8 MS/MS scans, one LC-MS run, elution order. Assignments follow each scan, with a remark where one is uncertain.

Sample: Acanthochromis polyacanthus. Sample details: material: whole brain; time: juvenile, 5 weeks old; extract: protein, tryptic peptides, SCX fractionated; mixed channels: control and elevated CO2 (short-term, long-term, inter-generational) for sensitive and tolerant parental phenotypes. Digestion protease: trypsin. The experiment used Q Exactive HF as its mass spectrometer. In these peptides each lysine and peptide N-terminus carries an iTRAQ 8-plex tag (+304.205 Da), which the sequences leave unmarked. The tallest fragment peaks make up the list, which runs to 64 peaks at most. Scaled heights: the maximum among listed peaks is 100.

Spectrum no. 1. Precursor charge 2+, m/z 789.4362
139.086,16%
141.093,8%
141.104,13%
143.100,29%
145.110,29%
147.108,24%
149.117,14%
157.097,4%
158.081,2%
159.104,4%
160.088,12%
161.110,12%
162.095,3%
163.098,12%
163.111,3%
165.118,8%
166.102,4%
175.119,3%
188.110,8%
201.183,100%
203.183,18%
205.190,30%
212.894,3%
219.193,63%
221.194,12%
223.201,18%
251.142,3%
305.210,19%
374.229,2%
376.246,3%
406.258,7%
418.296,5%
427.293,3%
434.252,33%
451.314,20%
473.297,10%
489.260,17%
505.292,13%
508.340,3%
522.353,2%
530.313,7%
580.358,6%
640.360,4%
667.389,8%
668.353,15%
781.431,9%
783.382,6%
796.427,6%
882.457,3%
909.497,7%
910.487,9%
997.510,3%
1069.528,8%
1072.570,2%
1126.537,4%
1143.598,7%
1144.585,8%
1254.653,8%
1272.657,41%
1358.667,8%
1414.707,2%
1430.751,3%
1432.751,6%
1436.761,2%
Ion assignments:
  451.314 y1 +K
  580.358 y2 +E
  667.389 y3 +S
  796.427 y4 +E
  909.497 y5 +I
  1072.570 y6 +Y
  1143.598 y7 +A
  434.252 b1 +E
  505.292 b2 +A
  668.353 b3 +Y
  781.431 b4 +I
  910.487 b5 +E
  997.510 b6 +S
  1126.537 b7 +E
  406.258 a1
  640.360 a3
  305.210 intact tag
Top hit: EAYIESEK as its M+1 isotope
Assignment confidence: firm

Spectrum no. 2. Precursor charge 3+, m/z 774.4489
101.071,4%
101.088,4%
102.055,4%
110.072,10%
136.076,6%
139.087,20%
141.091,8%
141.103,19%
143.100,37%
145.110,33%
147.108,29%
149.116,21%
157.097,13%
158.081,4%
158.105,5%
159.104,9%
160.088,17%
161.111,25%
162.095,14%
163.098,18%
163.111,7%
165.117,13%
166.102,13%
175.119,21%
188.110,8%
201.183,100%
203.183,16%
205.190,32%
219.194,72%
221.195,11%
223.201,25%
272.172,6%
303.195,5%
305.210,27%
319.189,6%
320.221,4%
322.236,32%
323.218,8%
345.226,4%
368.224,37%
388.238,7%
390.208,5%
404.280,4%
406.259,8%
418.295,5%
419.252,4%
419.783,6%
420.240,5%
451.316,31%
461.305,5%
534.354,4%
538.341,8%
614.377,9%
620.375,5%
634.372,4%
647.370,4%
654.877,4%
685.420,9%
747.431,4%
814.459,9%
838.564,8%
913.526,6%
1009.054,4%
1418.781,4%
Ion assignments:
  451.316 y1 +K
  614.377 y2 +Y
  685.420 y3 +A
  814.459 y4 +E
  913.526 y5 +V
  406.259 b1 +T
  838.564 b2 +K
  419.783 b2^2
  654.877 b6^2
  1418.781 y10-CH4SO
  102.055 imm E
  136.076 imm Y
  305.210 intact tag
Top hit: TKPPEM(ox)VVEAYK as its M+1 isotope
Assignment confidence: good

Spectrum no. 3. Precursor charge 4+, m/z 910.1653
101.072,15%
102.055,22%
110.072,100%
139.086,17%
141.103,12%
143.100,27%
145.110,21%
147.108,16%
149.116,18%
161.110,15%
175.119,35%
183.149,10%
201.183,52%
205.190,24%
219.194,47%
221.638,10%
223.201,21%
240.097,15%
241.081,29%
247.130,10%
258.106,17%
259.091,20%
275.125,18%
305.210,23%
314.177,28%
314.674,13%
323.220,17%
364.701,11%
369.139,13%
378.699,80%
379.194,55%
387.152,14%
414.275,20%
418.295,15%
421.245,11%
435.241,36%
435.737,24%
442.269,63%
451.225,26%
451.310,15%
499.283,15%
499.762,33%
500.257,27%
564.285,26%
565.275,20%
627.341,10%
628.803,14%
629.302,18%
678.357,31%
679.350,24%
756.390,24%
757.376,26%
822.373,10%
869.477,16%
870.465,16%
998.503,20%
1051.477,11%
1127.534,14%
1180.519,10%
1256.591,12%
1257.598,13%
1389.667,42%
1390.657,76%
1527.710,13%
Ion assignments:
  175.119 y1 +R
  451.225 y3 +FE
  565.275 y4 +N
  678.357 y5 +L
  1051.477 y8 +Q(deam)ED
  1180.519 y9 +E
  1390.657 y11 +PL
  1527.710 y12 +H
  442.269 b1 +H
  221.638 b1^2
  499.283 b2 +G
  627.341 b3 +Q
  314.177 b3^2
  756.390 b4 +E
  378.699 b4^2
  869.477 b5 +L
  435.241 b5^2
  998.503 b6 +E
  499.762 b6^2
  564.285 b7^2 +E
  1256.591 b8 +E
  628.803 b8^2
  414.275 a1
  240.097 int. QE-H2O
  241.081 int. EE-H2O
  247.130 int. HH-CO
  258.106 int. QE
  259.091 int. EE
  275.125 int. HH
  369.139 int. EEQ-H2O
  387.152 int. EEQ
  101.072 imm Q
  102.055 imm E
  110.072 imm H
  305.210 intact tag
  629.302 b8^2 iso1
  1257.598 b8 iso1
Top hit: HGQELEEEQEEMAEHHPLEQ(deam)EDLNFER
Assignment confidence: fair
Other candidates: HGQELEEEQEEMAEHHPLEQEDLN(deam)FER, speculative

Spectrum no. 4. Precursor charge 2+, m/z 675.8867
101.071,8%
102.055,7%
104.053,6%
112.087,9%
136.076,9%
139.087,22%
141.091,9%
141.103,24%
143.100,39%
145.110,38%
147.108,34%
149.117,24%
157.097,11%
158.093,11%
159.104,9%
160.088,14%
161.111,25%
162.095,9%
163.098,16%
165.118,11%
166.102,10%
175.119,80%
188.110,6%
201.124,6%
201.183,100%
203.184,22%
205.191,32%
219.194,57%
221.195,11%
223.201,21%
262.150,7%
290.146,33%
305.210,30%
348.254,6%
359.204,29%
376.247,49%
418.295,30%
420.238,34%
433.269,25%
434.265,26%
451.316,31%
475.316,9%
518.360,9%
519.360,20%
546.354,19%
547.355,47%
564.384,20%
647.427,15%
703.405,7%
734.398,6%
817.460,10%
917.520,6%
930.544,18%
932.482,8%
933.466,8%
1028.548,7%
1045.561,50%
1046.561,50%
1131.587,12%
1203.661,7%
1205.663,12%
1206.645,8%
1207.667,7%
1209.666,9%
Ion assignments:
  175.119 y1 +R
  703.405 y7
  817.460 y8 +N
  930.544 y9 +I
  420.238 b1 +D
  734.398 b4 +INS
  158.093 y1-NH3
  1045.561 b8-NH3
  112.087 imm R-NH3
  305.210 intact tag
  1046.561 b8-NH3 iso1
Top hit: DINSVAASLR as its M+1 isotope
Assignment confidence: firm

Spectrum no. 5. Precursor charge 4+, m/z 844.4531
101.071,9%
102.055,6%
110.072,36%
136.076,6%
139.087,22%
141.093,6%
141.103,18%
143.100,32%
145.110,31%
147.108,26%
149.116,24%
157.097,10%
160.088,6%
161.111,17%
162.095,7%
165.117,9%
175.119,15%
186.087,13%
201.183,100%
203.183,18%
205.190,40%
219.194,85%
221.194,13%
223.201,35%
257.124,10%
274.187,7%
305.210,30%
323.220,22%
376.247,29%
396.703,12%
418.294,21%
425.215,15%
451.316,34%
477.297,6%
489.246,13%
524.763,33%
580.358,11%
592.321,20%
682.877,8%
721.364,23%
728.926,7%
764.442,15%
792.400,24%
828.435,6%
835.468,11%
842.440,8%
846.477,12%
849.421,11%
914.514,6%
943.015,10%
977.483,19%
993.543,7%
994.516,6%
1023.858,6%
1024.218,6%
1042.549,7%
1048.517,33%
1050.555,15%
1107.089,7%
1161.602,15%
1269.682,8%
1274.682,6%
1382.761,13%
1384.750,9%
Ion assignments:
  451.316 y1 +K
  580.358 y2 +E
  728.926 y7^2
  764.442 y8^2 +A
  943.015 y11^2 +GHY
  993.543 y12^2 +T
  1050.555 y13^2 +N
  1107.089 y14^2 +L
  376.247 b1 +A
  477.297 b2 +T
  592.321 b3 +D
  721.364 b4 +E
  792.400 b5 +A
  849.421 b6 +G
  977.483 b7 +Q
  1048.517 b8 +A
  1161.602 b9 +L
  1274.682 b10 +L
  257.124 int. AGQ
  101.071 imm Q
  102.055 imm E
  110.072 imm H
  136.076 imm Y
  305.210 intact tag
Top hit: ATDEAGQALLNTGHYASEEVKEK as its M+1 isotope
Assignment confidence: firm

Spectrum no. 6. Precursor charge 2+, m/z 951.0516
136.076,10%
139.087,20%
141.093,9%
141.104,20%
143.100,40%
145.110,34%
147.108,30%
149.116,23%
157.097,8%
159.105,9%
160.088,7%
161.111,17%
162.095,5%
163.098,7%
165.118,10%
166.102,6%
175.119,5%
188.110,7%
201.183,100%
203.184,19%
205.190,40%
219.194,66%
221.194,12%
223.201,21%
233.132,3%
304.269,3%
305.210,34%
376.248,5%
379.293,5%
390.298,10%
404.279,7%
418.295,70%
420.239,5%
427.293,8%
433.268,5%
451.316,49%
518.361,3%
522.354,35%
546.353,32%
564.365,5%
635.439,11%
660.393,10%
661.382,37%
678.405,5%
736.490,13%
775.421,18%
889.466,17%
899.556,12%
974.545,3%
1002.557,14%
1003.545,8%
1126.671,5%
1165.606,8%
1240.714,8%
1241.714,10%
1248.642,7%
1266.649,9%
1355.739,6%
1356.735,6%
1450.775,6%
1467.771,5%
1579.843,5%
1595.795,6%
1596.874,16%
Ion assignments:
  451.316 y1 +K
  522.354 y2 +A
  635.439 y3 +I
  736.490 y4 +T
  899.556 y5 +Y
  1126.671 y7 +NI
  1240.714 y8 +N
  1355.739 y9 +N(deam)
  418.295 b1 +L
  546.353 b2 +Q
  661.382 b3 +N(deam)
  775.421 b4 +N
  889.466 b5 +N
  1002.557 b6 +I
  1165.606 b7 +Y
  1266.649 b8 +T
  1450.775 b10 +IA
  1248.642 b8-H2O
  390.298 a1
  518.361 a2
  136.076 imm Y
  305.210 intact tag
  1241.714 y8 iso1
  1356.735 y9 iso1
Top hit: LQN(deam)NNIYTIAK
Assignment confidence: good
Other candidates: LQNN(deam)NIYTIAK, speculative

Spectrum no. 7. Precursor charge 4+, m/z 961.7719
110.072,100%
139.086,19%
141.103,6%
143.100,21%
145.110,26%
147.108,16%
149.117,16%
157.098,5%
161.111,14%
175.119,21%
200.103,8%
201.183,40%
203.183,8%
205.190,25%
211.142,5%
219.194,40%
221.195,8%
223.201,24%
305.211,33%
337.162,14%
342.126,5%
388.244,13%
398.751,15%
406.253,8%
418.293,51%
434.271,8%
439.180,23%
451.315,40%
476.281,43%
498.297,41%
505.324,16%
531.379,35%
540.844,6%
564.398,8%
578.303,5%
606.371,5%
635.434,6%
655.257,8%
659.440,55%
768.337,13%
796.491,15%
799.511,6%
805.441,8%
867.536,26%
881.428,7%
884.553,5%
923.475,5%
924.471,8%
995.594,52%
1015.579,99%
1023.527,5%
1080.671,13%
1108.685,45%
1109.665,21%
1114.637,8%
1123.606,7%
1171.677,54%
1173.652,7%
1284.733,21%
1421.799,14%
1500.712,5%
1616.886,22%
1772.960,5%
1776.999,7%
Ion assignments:
  175.119 y1 +R
  476.281 y4 +STL
  805.441 y7 +ITD
  1015.579 y9 +PI
  1114.637 y10 +V
  1171.677 y11 +G
  1284.733 y12 +L
  1421.799 y13 +H
  418.293 b1 +L
  531.379 b2 +I
  659.440 b3 +Q
  796.491 b4 +H
  398.751 b4^2
  867.536 b5 +A
  434.271 b5^2
  995.594 b6 +Q
  498.297 b6^2
  1108.685 b7 +I
  157.098 int. GV
  200.103 int. AQ
  211.142 int. IP
  337.162 int. QHA
  342.126 int. PED
  439.180 int. PPED
  655.257 int. PPEDSE
  110.072 imm H
  305.211 intact tag
Top hit: LIQHAQIPPEDSEIITNM(ox)AHLGVPIITDSTLR as its M+1 isotope
Assignment confidence: good

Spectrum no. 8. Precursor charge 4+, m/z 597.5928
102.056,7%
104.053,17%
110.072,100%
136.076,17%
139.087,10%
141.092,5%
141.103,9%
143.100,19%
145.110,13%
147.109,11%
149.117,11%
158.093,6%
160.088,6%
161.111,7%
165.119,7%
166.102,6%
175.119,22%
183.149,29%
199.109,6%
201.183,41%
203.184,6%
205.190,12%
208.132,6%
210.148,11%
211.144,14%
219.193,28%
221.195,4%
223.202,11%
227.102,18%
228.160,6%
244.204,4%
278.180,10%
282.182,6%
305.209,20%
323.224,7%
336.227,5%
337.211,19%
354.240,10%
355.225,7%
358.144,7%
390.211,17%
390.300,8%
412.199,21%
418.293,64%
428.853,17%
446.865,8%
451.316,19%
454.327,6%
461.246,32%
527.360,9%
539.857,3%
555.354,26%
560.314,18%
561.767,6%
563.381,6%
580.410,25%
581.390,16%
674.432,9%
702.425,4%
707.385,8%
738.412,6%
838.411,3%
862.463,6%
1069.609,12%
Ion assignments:
  175.119 y1 +R
  390.211 y4 +GSA
  461.246 y5 +A
  560.314 y6 +V
  707.385 y7 +F
  838.411 y8 +M
  539.857 b4^2
  158.093 y1-NH3
  102.056 imm E
  104.053 imm M
Top hit: KIDLLMPEMFVAGSAR as its M+1 isotope
Assignment confidence: good